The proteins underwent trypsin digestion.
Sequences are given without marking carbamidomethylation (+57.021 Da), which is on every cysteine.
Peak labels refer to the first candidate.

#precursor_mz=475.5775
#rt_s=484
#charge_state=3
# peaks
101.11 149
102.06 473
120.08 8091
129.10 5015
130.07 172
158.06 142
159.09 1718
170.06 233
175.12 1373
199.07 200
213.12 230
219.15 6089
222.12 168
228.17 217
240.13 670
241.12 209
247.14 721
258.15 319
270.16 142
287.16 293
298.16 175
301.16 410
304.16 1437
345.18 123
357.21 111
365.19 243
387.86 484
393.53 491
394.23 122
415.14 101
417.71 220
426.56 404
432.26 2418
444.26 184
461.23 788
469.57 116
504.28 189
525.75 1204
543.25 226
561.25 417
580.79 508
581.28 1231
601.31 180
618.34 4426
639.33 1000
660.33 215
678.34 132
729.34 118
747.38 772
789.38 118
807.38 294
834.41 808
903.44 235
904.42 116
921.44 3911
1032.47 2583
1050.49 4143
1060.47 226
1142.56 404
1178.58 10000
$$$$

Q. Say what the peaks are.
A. y1 +R 175.12 | y2 +E 304.16 | y3 +K 432.26 | y4 +W 618.34 | y5 +E 747.38 | y6 +S 834.41 | y6²⁺ 417.71 | y7 +S 921.44 | y7²⁺ 461.23 | y8 +E 1050.49 | y8²⁺ 525.75 | y9 +K 1178.58 | y9³⁺ 393.53 | y10²⁺ +V 639.33 | y10³⁺ 426.56 | b2 +FV 247.14 | b4 +KE 504.28 | b6 +SS 678.34 | b7 +E 807.38 | y4-NH3 601.31 | y4-NH3²⁺ 301.16 | y5-H2O²⁺ 365.19 | y7-H2O 903.44 | y7-NH3 904.42 | y8-H2O 1032.47 | y9-H2O²⁺ 580.79 | y9-NH3²⁺ 581.28 | b7-H2O 789.38 | a2 219.15 | parent-H2O³⁺ 469.57 | int(VK) 228.17 | int(KE-H2O) 240.13 | int(KE) 258.15 | int(KES) 345.18 | int(VKE) 357.21 | imm(K) 101.11 | imm(E) 102.06 | imm(F) 120.08 | imm(W) 159.09

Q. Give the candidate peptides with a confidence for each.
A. FVKESSEWKER
Estimated confidence: 0.99